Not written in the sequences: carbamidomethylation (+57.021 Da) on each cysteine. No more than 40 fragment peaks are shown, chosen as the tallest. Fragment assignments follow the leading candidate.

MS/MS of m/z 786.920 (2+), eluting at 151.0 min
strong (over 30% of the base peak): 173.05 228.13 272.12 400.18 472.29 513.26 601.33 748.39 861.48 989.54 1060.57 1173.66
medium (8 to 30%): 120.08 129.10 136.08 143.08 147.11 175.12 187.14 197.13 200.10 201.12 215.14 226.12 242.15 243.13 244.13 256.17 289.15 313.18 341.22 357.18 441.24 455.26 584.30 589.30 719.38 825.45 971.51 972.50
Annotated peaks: Imm-F = 120.08 | b1 = 173.05 | y1 = 175.12 | internal AQ = 200.10 | internal LS = 201.12 | internal VQ = 228.13 | internal QL = 242.15 | a2 = 244.13 | b2 = 272.12 | internal QLA = 313.18 | internal VQL = 341.22 | b3 = 400.18 | internal QLAQ = 441.24 | y4-NH3 = 455.26 | y4 = 472.29 | b4 = 513.26 | b5 = 584.30 | y5 = 601.33 | y6 = 748.39 | b7 = 825.45 | y7 = 861.48 | y8 = 989.54 | y9 = 1060.57 | y10 = 1173.66
Assignment: [Carbamyl]-EVQLAQIFEPLSR (prob. 99%)
Modified residues: carbamylation on the N-terminus
Calculated monoisotopic mass: 1571.8308 Da
Matched intensity: 83%
Source protein: Sister chromatid cohesion protein PDS5 homolog A (PDS5A, Q29RF7)
Taxon: Homo sapiens
Measured neutral mass: 1571.825 Da

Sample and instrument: This one is from Homo sapiens. Recorded for this sample: run type: fraction series; strain: HEK293; material: cells; dose: 1 mg peptide; fraction: 01. Protease used: trypsin. The peptide ions were fragmented by HCD.